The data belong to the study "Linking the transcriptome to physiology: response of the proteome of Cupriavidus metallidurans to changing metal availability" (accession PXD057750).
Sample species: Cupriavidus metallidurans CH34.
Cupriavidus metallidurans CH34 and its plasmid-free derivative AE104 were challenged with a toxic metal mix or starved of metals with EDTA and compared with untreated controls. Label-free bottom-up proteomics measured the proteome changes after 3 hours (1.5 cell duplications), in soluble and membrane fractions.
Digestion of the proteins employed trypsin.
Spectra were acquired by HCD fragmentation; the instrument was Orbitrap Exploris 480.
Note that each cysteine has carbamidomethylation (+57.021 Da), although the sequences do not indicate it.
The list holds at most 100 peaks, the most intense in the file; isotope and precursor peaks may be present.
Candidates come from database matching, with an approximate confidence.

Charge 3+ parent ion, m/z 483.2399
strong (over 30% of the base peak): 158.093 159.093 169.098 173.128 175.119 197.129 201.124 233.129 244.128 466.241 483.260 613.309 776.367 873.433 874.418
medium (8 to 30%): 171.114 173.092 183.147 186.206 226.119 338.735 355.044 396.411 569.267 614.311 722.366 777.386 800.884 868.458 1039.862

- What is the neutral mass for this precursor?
  Subtract 1.00728 from the m/z and multiply the result by 3: 1446.698 Da.

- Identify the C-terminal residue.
  It is arginine (R).

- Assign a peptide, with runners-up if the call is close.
  1. SITAAMPYFGYAR, probability 0.99

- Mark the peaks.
  158.093 -> y1-NH3, 173.092 -> TA internal, 173.128 -> a2, 175.119 -> y1, 201.124 -> b2, 226.119 -> TAA-H2O internal, 244.128 -> TAA internal, 466.241 -> y4, 613.309 -> y5, 614.311 -> y5 M+1, 776.367 -> y6, 873.433 -> y7

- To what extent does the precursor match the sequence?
  The computed m/z is 483.2395; the error is therefore +0.9 ppm.